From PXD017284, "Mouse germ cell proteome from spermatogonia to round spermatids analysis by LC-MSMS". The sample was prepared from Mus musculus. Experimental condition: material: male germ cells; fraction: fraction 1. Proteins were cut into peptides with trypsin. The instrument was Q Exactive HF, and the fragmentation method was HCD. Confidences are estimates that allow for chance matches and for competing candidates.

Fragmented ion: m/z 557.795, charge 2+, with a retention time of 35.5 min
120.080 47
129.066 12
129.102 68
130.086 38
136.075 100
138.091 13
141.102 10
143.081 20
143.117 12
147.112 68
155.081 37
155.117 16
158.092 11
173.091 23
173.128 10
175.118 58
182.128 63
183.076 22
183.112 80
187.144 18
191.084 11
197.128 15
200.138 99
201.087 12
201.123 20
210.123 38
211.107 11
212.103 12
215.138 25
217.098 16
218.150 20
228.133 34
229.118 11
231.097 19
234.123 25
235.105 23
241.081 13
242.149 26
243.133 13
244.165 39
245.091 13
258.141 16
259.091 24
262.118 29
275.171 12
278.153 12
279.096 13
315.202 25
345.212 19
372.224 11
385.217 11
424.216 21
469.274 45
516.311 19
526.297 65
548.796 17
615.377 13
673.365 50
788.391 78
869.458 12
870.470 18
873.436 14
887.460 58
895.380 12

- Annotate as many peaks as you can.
  120.080 -> imm F | 129.102 -> y1-H2O | 130.086 -> y1-NH3 | 147.112 -> y1 | 155.081 -> internal-GP | 200.138 -> a2 | 201.123 -> y2-NH3 | 210.123 -> b2-H2O | 211.107 -> b2-NH3 | 212.103 -> internal-GPG | 218.150 -> y2 | 228.133 -> b2 | 315.202 -> y3 | 372.224 -> y4 | 424.216 -> b4-H2O | 469.274 -> y5 | 526.297 -> y6 | 548.796 -> p-H2O++ | 673.365 -> y7 | 788.391 -> y8 | 887.460 -> y9

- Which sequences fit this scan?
  QVVN[Deamidated]FGPGPAK, probability 99%

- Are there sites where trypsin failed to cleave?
  Zero missed sites.